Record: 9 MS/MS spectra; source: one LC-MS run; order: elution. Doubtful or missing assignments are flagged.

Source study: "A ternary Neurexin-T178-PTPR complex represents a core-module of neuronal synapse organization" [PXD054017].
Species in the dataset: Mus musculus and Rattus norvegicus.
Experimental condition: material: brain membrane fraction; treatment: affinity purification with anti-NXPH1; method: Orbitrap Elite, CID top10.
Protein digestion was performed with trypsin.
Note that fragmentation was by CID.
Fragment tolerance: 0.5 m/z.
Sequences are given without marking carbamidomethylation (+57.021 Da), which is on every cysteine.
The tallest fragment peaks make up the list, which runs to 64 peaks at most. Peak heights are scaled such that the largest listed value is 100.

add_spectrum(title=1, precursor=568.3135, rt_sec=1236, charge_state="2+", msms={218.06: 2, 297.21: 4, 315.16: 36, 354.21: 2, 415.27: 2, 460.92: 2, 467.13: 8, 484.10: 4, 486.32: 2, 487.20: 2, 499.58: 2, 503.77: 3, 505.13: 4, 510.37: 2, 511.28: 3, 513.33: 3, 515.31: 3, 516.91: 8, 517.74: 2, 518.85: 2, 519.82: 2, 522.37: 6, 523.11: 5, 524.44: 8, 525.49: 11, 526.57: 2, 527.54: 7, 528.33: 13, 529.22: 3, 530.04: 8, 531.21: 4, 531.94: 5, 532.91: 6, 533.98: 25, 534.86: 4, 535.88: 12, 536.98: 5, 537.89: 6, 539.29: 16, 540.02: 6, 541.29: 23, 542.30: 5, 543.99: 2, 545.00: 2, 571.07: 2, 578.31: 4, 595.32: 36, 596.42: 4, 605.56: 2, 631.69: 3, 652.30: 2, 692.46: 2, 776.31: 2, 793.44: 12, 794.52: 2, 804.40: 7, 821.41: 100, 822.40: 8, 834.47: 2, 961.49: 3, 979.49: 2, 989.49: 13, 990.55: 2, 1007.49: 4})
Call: RS(-h2o)QLQPEPAK (confidence 85%) / another sequence or form (confidence 15%)
Fragment matches: 821.41 b7, 595.32 b5, 315.16 y3, 541.29 y5, 989.49 b9, 793.44 a7, 822.40 b7 13C, 804.40 b7-17, 542.30 y5 13C, 596.42 b5 13C, 297.21 y3-18, 578.31 b5-17, 990.55 b9 13C, 218.06 y2, 354.21 b3, 692.46 b6, 979.49 y9, 652.30 y6-17

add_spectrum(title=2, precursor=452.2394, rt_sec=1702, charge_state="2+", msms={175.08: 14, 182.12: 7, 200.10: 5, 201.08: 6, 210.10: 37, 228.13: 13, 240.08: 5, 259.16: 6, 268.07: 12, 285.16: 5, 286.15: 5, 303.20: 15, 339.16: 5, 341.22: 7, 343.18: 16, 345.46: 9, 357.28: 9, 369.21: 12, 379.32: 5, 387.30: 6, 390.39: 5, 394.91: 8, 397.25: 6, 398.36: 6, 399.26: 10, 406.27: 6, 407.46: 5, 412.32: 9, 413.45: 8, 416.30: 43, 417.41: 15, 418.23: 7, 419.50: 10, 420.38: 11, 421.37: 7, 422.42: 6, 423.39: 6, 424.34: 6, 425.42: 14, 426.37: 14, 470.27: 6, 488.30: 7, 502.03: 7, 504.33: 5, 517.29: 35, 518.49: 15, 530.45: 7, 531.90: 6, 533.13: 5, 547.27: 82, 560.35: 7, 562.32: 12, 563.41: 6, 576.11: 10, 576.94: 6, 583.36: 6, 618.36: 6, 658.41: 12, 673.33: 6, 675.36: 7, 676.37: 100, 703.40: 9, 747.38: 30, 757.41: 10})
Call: (fo)-KAEMLQR (confidence 60%) / K(fo)AEMLQR (confidence 30%)
Fragment matches, taking the likeliest candidate: 676.37 y5, 547.27 y4, 416.30 y3, 210.10 b2-18, 747.38 y6, 303.20 y2, 417.41 y3 13C, 175.08 y1, 228.13 b2, 399.26 y3-17, 357.28 b3, 488.30 b4, 470.27 b4-18, 583.36 b5-18, 286.15 y2-17, 200.10 a2, 339.16 b3-18, 285.16 y2-18

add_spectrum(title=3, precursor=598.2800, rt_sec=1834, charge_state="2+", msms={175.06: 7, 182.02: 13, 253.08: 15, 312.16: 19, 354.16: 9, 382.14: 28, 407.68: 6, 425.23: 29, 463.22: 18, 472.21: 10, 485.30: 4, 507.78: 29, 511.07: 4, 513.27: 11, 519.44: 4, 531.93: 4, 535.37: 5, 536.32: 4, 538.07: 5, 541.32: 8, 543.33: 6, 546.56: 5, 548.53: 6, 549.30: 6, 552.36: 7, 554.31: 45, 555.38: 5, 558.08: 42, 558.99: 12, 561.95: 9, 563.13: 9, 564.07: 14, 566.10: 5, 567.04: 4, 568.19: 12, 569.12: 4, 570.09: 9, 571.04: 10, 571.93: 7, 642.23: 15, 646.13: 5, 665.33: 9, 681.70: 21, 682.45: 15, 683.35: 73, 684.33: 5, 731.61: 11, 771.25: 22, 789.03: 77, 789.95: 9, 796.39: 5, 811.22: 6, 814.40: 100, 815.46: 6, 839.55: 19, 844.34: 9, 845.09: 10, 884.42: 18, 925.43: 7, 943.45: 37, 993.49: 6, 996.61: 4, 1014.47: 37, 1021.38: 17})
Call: not identified

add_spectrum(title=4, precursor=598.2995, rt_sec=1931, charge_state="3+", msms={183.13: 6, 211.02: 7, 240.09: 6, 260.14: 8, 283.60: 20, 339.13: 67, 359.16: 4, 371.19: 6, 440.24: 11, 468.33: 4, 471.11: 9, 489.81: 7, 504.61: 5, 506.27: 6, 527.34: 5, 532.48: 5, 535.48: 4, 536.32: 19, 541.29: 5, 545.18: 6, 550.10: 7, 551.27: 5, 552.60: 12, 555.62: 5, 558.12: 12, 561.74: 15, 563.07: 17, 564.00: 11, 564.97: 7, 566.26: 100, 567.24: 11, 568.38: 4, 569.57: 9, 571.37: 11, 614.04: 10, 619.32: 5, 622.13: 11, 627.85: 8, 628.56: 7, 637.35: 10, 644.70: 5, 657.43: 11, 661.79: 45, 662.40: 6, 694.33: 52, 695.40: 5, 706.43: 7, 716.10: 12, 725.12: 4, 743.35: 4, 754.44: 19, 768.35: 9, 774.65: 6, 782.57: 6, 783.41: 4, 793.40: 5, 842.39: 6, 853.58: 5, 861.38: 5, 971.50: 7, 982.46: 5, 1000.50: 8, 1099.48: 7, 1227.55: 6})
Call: EKPLSGGDSEVGAPQPS(-h2o)R (confidence 70%) / another sequence or form (confidence 30%)
Fragment matches: 566.26 y5, 694.33 y7, 283.60 y5(2+), 563.07 y11(2+), 567.24 y5 13C, 440.24 a4, 637.35 y6, 614.04 b13(2+), 768.35 y16(2+), 1000.50 b10, 1099.48 b11, 1227.55 b13, 240.09 b2-18, 982.46 b10-18, 619.32 y6-18, 793.40 y8, 695.40 y7 13C, 468.33 b4

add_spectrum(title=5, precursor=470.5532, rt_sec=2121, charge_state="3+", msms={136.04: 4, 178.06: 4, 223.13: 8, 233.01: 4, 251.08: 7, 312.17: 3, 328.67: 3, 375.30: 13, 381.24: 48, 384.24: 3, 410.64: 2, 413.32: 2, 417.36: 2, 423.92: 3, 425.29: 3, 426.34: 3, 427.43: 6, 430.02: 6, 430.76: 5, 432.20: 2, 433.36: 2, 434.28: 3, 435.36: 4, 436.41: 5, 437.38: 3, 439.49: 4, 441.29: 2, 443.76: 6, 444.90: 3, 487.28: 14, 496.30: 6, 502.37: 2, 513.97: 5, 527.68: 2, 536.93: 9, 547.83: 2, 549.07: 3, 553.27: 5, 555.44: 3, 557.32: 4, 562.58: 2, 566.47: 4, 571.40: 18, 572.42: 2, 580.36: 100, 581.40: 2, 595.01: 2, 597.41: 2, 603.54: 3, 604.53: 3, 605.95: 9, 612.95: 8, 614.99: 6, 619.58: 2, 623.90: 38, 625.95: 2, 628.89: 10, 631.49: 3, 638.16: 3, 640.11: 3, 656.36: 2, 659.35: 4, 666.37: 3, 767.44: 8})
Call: YSSVSNIYS(-h2o)DHR (confidence 70%) / YSSVSNIYSD(-h2o)HR (confidence 15%) / another sequence or form (confidence 15%)
Fragment matches, taking the likeliest candidate: 580.36 y10(2+), 623.90 y11(2+), 571.40 y10-18(2+), 487.28 y8(2+), 536.93 y9(2+), 223.13 a2, 251.08 b2, 659.35 y5, 312.17 y2

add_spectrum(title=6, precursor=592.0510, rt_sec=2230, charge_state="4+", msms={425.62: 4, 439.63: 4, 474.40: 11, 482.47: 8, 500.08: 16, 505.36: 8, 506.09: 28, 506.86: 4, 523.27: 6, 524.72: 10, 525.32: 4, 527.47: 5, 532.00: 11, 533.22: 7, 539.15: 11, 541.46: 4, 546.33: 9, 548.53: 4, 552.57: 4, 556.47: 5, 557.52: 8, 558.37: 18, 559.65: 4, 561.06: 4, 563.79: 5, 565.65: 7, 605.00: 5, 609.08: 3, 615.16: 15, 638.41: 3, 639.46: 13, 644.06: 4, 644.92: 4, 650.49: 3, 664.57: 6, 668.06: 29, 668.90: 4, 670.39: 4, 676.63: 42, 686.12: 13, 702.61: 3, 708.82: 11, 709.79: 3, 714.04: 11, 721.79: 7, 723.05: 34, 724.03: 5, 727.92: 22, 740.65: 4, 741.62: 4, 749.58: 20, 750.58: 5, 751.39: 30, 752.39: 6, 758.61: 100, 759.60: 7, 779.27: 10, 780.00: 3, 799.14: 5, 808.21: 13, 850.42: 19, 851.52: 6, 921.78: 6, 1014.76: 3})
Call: unknown

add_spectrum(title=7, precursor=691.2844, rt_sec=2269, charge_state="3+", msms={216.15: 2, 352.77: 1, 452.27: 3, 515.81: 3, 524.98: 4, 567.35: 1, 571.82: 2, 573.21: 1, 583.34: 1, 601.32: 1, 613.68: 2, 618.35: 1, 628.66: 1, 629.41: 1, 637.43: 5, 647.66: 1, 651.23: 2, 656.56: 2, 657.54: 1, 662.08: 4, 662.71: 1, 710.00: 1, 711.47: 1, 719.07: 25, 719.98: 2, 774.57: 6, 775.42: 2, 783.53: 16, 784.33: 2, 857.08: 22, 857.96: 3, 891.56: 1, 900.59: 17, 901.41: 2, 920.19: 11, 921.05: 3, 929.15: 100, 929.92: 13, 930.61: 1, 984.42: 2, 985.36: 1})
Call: SQGSFEYQDT(-h2o)QDHDYGGR (confidence 60%) / SQGSFEYQD(-h2o)TQDHDYGGR (confidence 20%) / another sequence or form (confidence 20%)
Fragment matches, taking the likeliest candidate: 929.15 y16(2+), 719.07 y12(2+), 857.08 y14(2+), 900.59 y15(2+), 783.53 y13(2+), 637.43 y11(2+), 452.27 y4, 515.81 y9(2+)

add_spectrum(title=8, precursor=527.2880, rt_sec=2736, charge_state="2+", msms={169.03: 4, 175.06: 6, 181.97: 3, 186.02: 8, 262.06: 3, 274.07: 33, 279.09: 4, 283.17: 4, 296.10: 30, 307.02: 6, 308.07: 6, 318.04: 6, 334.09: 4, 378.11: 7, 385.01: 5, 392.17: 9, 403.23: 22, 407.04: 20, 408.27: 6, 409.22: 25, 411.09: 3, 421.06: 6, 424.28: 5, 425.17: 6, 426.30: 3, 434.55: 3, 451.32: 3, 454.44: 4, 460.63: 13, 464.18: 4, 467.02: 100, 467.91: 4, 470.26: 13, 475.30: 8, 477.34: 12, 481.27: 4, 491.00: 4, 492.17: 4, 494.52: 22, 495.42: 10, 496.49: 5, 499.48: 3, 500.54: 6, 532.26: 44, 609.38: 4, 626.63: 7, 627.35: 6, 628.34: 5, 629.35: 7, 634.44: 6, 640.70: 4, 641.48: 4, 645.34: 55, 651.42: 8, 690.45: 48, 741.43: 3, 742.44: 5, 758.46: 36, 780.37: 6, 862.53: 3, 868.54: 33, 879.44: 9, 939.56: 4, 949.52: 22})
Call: none found

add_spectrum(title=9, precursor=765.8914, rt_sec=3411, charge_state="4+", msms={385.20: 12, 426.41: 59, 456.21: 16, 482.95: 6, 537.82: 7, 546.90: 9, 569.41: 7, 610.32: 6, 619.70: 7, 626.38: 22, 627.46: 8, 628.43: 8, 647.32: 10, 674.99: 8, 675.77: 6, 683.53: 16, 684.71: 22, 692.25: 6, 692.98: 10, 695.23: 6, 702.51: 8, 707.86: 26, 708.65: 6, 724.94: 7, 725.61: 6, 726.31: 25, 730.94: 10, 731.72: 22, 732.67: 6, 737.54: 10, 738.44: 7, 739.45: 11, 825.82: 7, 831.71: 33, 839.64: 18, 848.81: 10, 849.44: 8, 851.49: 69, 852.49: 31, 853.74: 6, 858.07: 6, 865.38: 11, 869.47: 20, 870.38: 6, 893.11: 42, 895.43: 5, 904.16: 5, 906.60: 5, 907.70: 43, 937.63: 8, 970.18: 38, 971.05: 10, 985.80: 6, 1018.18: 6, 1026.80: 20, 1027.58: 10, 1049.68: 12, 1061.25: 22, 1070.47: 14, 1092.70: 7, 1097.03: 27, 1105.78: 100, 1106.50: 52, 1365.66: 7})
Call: no confident match